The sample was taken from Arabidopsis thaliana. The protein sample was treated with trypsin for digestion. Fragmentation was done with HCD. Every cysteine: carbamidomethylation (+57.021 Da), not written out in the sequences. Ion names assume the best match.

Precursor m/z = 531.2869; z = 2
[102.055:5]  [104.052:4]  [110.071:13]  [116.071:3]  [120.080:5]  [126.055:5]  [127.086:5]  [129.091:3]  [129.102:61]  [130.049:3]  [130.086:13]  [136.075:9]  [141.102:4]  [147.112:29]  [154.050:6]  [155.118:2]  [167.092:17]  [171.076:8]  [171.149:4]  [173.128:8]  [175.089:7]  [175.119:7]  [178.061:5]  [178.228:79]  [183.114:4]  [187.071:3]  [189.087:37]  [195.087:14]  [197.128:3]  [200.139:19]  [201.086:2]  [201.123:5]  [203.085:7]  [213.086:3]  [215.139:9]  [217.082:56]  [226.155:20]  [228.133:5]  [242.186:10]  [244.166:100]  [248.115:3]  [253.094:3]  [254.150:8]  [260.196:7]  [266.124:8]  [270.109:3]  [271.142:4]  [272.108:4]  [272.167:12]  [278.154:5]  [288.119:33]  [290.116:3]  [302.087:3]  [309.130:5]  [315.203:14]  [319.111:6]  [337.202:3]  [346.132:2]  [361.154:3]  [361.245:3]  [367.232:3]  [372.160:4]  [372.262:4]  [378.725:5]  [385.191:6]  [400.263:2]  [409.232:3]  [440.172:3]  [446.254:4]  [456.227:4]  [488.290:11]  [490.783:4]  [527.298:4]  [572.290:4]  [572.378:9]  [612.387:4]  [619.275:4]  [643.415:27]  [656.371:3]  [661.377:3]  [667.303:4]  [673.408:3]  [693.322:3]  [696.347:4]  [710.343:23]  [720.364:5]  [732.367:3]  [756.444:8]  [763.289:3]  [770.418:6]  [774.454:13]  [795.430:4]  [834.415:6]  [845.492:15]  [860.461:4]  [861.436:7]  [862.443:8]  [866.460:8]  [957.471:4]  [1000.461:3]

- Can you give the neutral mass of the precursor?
  1060.559 Da, calculated as (m/z − 1.00728) × 2.

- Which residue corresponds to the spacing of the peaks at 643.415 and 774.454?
  The residue mass of methionine (M) is 131.040, which matches the gap of 131.039.

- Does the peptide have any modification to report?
  None.

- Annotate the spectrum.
    147.112 y1 +K
  244.166 y2 +P
  372.262 y3 +K
  572.378 y5 +SL
  643.415 y6 +A
  774.454 y7 +M
  845.492 y8 +A
  217.082 b2 +SE
  288.119 b3 +A
  129.102 y1-18
  130.086 y1-17
  226.155 y2-18
  756.444 y7-18
  378.725 y7-18^2+
  270.109 b3-18
  189.087 a2
  272.108 internal MAS-18
  290.116 internal MAS
  361.154 internal AMAS
  102.055 imm. E
  104.052 imm. M

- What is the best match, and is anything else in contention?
  SEAMASLKPK, 0.99

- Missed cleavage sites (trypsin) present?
  Missed sites: 0.

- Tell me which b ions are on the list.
  b2 and b3.

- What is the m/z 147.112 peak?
  The m/z 147.112 peak is y1, meaning the last residue (K), charge 1+.